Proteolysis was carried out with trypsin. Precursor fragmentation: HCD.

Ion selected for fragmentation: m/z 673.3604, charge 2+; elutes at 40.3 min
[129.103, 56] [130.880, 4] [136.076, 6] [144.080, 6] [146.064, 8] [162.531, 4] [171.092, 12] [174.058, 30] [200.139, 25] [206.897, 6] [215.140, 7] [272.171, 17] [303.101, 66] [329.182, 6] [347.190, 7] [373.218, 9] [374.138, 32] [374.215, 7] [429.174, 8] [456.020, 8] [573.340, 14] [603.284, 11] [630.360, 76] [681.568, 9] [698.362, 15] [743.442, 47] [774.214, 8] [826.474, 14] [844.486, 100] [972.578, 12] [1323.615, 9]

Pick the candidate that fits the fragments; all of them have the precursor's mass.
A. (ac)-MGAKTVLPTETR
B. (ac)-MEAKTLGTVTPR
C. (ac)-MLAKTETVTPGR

Answer: B, (ac)-MEAKTLGTVTPR.

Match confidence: 99%
What each peak is:
844.486: y_8
630.360: y_6
303.101: b_2
743.442: y_7
374.138: b_3
174.058: b_1
200.139: internal-AK
272.171: y_2
698.362: b_6-H2O
573.340: y_5
826.474: y_8-H2O
972.578: y_9
603.284: b_5
373.218: y_3
146.064: a_1
215.140: internal-TL
329.182: internal-EAK